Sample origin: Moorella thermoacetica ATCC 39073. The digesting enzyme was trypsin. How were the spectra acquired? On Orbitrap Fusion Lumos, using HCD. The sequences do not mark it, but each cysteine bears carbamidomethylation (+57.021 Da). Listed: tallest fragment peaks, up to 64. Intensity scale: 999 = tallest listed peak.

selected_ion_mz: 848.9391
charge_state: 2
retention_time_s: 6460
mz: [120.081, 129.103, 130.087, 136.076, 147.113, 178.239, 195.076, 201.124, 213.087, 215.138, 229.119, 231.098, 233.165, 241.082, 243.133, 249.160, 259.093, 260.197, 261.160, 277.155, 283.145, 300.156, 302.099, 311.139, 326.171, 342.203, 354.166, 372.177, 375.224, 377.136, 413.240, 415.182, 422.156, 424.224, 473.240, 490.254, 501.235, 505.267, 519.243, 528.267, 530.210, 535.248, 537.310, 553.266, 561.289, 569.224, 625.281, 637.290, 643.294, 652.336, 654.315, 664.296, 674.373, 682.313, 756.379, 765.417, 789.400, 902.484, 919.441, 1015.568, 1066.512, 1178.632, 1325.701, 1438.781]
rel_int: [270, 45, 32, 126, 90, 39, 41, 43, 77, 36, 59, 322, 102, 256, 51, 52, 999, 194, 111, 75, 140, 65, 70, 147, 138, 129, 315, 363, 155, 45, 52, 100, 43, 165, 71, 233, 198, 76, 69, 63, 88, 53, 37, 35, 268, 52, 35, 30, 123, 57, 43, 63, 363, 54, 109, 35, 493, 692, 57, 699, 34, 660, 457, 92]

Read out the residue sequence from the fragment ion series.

From precursor m/z 848.9391 and charge 2+, the neutral mass comes to 1695.864 Da.

y series | from C-terminus | start H2O + H+ (19.018):
y1 147.113: +128.095 = K
y2 260.197: +113.084 = L/I
y3 375.224: +115.027 = D
y4 490.254: +115.030 = D
y5 561.289: +71.035 = A
y6 674.373: +113.084 = L/I
y7 789.400: +115.027 = D
y8 902.484: +113.084 = L/I
y9 1015.568: +113.084 = L/I
y10 1178.632: +163.064 = Y
y11 1325.701: +147.069 = F
y12 1438.781: +113.080 = L/I
MH+ exceeds the last y ion by 258.09, corresponding to a mass that would fit E + E

b ladder, starting at 1.007 for a proton, read from the N-terminus:
b2 259.093: +258.086 = a mass that would fit E + E
b3 372.177: +113.084 = L/I
b4 519.243: +147.066 = F
b5 682.313: +163.070 = Y

Combined: <258.086>LFYLLDLADDLK. These steps give only the mass of each gap. I and L are not distinguished.

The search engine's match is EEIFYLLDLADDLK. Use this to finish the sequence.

258.086 = EE (calculated 258.085)
The peptide's calculated mass is 1695.861 Da.

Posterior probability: 99%
Fragment assignments: imm F (120.081); y(1)-H2O (129.103); y(1)-NH3 (130.087); imm Y (136.076); y(1) (147.113); internal LD-CO (201.124); internal EI-CO (215.138); internal LD (229.119); a(2) (231.098); internal IF-CO (233.165); b(2)-H2O (241.082); internal EI (243.133); internal YL-CO (249.160); b(2) (259.093); y(2) (260.197); internal IF (261.160); internal YL (277.155); internal FY-CO (283.145); internal DLA (300.156); internal ADD (302.099); internal FY (311.139); internal LLD (342.203); b(3)-H2O (354.166); b(3) (372.177); y(3) (375.224); internal LDLA (413.240); internal DLAD (415.182); internal IFY (424.224); y(4) (490.254); b(4)-H2O (501.235); internal YLLD (505.267); b(4) (519.243); internal IFYL (537.310); internal EIFY (553.266); y(5) (561.289); a(5) (654.315); b(5)-H2O (664.296); y(6) (674.373); b(5) (682.313); y(7) (789.400); y(8) (902.484); y(9) (1015.568); y(10) (1178.632); y(11) (1325.701); y(12) (1438.781)